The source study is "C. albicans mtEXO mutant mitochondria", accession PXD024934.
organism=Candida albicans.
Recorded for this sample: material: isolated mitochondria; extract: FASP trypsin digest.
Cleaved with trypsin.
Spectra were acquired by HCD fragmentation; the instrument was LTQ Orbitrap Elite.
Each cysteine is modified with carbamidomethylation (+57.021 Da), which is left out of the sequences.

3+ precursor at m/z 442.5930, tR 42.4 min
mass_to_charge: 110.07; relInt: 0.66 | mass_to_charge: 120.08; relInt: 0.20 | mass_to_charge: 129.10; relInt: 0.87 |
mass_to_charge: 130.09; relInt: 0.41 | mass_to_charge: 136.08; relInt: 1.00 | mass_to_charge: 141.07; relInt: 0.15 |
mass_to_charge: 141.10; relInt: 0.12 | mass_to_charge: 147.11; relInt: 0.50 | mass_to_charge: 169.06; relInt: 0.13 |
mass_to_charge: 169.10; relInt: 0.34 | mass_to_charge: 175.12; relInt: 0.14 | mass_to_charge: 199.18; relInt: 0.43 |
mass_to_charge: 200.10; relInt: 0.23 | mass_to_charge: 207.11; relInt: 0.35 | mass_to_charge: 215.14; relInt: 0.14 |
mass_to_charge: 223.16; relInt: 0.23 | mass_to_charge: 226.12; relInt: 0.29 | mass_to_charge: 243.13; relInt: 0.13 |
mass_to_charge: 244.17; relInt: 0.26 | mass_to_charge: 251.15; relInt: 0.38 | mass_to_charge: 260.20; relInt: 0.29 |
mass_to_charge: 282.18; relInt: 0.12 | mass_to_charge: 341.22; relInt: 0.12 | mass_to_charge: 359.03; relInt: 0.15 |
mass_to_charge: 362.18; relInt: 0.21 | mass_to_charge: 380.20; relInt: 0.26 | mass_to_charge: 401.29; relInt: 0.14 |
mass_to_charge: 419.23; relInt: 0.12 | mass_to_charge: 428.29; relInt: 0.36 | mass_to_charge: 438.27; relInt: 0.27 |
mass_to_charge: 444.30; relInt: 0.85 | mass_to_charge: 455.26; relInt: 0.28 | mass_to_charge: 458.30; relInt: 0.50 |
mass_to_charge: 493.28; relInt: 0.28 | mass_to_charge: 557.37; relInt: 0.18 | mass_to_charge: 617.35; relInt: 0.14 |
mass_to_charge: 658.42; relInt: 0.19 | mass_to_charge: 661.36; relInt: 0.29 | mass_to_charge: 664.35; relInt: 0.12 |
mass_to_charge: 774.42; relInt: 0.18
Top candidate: HLELYNKPALK (almost certain, 99%)
Chemical formula: C62H100N16O16 | Calculated monoisotopic mass: 1324.7503 Da | Bond coverage: 6 of 10 | Protein match: Uncharacterized protein (CAALFM_C203450WA, A0A1D8PGU5) | Location: 388-398 | Protein's organism: Candida albicans | Observed mass: 1324.757 Da | Order taken from the database: H1-L2, Y5-K7, P8-A9
Assigned peaks:
immonium Y 136.08
y1-H2O 129.10
immonium H 110.07
y1 147.11
y1-NH3 130.09
b2 251.15
y4 428.29
y2 260.20
b4 493.28
b3 380.20
a2 223.16
b3-H2O 362.18
internal PAL 282.18